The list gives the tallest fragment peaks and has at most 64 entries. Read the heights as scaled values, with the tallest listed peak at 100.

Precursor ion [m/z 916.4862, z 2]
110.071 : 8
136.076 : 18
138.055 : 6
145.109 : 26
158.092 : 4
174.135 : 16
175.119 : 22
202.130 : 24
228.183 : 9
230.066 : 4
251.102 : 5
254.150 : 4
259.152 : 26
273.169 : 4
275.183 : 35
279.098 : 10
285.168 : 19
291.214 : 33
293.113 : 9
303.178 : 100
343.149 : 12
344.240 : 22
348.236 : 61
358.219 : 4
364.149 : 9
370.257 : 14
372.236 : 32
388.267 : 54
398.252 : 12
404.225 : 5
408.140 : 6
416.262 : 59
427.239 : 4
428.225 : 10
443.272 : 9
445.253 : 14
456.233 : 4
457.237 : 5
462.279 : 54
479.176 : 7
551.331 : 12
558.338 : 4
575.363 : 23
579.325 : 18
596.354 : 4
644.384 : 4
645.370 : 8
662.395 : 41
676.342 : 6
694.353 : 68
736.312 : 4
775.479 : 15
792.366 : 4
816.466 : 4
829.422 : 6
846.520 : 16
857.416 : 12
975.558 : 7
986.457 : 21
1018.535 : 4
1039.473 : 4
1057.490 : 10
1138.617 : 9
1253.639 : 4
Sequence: (itraq4)-GTIYDYEALSLNGK(itraq4) - 0.99
Mods: an iTRAQ 4-plex tag on the N-terminus and an iTRAQ 4-plex tag on K14
Bond coverage: 13 of 13
Measured neutral mass: 1830.958 Da
Marked peaks:
136.076	imm Y
145.109	intact tag
174.135	a1
202.130	b1
251.102	int. YD-CO
275.183	a2
279.098	int. YD
285.168	b2-H2O
291.214	y1
293.113	int. YE
303.178	b2
348.236	y2
364.149	int. YEA
388.267	a3
398.252	b3-H2O
408.140	int. DYE
416.262	b3
445.253	y3-NH3
462.279	y3
479.176	int. DYEA
551.331	a4
558.338	y4-NH3
575.363	y4
579.325	b4
644.384	y5-H2O
645.370	y5-NH3
662.395	y5
676.342	b5-H2O
694.353	b5
775.479	y6
829.422	a6
846.520	y7
857.416	b6
975.558	y8
986.457	b7
1057.490	b8
1138.617	y9
1253.639	y10

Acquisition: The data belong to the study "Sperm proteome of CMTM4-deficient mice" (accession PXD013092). Species sampled: Mus musculus. Sample details: material: sperm; itraq mix: Cmtm4 knockout and wild type. Peptides were produced with trypsin as the protease. The spectra were recorded on Q Exactive.